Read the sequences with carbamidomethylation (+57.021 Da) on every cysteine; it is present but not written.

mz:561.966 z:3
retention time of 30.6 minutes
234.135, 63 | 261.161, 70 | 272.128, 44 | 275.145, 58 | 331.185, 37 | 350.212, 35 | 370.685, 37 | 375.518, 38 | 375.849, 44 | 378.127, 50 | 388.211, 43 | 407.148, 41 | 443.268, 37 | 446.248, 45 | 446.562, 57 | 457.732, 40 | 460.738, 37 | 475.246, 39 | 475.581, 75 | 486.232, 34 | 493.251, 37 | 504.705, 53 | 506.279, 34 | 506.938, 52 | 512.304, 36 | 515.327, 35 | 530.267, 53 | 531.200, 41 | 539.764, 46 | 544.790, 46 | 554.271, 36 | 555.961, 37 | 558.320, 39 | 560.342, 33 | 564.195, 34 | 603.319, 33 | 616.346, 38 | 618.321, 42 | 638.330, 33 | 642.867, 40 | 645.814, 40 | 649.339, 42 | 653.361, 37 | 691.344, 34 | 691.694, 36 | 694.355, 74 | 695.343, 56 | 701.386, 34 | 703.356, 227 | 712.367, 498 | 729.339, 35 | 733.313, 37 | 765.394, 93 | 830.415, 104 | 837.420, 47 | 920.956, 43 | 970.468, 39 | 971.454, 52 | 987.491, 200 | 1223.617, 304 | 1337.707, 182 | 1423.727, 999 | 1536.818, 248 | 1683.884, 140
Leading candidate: FLSLVHPDDRETVR (90%)
PTMs: none
Chemical formula: C74H118N22O23
Monoisotopic mass: 1682.8740 Da
Backbone bonds with an ion: 6 of 13
Source protein: histidine kinase (CCNA_00879, A0A0H3C6I8)
Marked peaks:
ion	m/z
y12	1423.727
y12(2+)	712.367
y10	1223.617
y13	1536.818
y12-H2O(2+)	703.356
y8	987.491
prec	1683.884
b2	261.161
b8-H2O(2+)	446.248
y6(2+)	388.211
y8-NH3	970.468
y12(3+)	475.246
b4-H2O	443.268
prec-H2O(3+)	555.961
y9-NH3(2+)	554.271
b5	560.342

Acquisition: Sampled organism(s): Caulobacter vibrioides NA1000. Sample conditions: strain: NA1000; material: whole cells. The peptides result from digestion with trypsin. These spectra were measured on timsTOF Pro.